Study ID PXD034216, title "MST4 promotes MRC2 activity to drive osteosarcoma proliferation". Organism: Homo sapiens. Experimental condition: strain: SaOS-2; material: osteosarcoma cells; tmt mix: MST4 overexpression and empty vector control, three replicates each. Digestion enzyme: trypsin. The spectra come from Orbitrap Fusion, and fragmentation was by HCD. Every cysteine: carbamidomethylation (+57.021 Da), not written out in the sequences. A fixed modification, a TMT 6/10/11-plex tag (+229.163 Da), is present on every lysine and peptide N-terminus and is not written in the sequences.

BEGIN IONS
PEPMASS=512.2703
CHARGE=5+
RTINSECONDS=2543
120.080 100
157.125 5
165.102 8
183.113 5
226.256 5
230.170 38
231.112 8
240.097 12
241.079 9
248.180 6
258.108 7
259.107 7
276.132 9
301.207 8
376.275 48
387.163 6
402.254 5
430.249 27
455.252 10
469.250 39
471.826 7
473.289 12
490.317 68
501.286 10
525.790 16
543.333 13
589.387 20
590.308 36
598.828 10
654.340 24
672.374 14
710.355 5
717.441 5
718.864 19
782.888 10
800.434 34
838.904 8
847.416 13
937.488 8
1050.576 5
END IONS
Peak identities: imm. F 120.080; whole tag 230.170; int. EQ-18 240.097; int. EQ 258.108; int. FQ 276.132; b(1) 301.207; y(1) 376.275; a(2) 402.254; b(2) 430.249; b(6)^2 469.250; y(2)-17 473.289; y(2) 490.317; b(7)^2 525.790; b(3) 543.333; y(3) 589.387; b(8)^2 590.308; b(9)^2 654.340; b(4) 672.374; b(10)-17^2 710.355; y(4) 717.441; b(10)^2 718.864; b(11)^2 782.888; b(5) 800.434; b(12)-17^2 838.904; b(12)^2 847.416; b(6) 937.488; b(7) 1050.576
Potential peptides:
#1 AELEQHLEQEQEFQVNK (confident)
PTMs: only the fixed ones; Molecular formula: C106[13C]8H179N27[15N]2O37; Calculated mass: 2556.3226 Da; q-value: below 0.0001; Neutral mass: 2556.315 Da